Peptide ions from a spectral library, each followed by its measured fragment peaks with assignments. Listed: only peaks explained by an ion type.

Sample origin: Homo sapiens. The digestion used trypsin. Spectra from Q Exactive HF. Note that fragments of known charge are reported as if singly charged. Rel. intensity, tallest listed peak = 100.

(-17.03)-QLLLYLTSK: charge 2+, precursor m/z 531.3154
147.113	34	y1
197.129	29	a2
234.146	41	y2
249.159	38	int. LY-CO
277.155	25	int. LY
335.191	67	y3
338.206	50	b3
448.276	42	y4
611.340	100	y5
706.410	21	y6-H2O
Probability correct: 0.99

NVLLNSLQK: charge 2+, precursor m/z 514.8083
147.112	12	y1
173.128	11	int. SL-CO
185.164	9	int. VL-CO
186.123	100	a2
199.180	9	int. LL-CO
200.139	4	int. LN-CO
201.123	13	int. SL
202.082	4	int. NS
213.159	9	int. VL
214.118	30	b2
227.175	13	int. LL
228.134	7	int. LN
242.150	9	int. LQ
257.160	7	y2-H2O
258.144	12	y2-NH3
275.171	11	y2
297.156	6	int. LNS-H2O
315.165	7	int. LNS
327.203	7	b3
388.255	5	y3
428.251	7	int. LLNS
475.286	9	y4
572.299	3	y5-NH3
589.330	22	y5
685.386	4	y6-NH3
702.410	25	y6
815.497	41	y7
Probability correct: 0.99

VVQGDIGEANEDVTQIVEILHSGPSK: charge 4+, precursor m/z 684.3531
171.149	64	a2
199.145	31	b2
300.155	16	int. IGE
301.114	39	int. QGD
343.198	20	int. TQI
388.216	21	y4
475.253	39	y5
499.250	40	b5
533.796	16	y10++
590.333	15	y11++
612.313	65	y6
645.856	19	y12-NH3++
725.389	37	y7
798.394	19	b8
811.937	16	y15++
838.474	27	y8
960.487	29	y18-NH3++
967.519	100	y9
1066.588	88	y10
1179.661	61	y11
1408.774	21	y13
Probability correct: 0.99

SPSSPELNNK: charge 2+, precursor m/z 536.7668
147.113	14	y1
157.097	79	a2
167.081	12	b2-H2O
185.092	68	b2
227.102	24	int. PE
254.113	37	b3-H2O
261.156	17	y2
272.124	14	b3
341.144	19	b4-H2O
357.692	26	y6++
359.158	5	b4
375.197	18	y3
392.204	7	y7-H2O++
454.228	11	int. PELN
471.252	6	y4-NH3
488.281	19	y4
617.320	13	y5
697.351	10	y6-NH3
714.379	100	y6
801.408	40	y7
871.419	7	y8-NH3
888.440	51	y8
985.496	13	y9
Probability correct: 0.99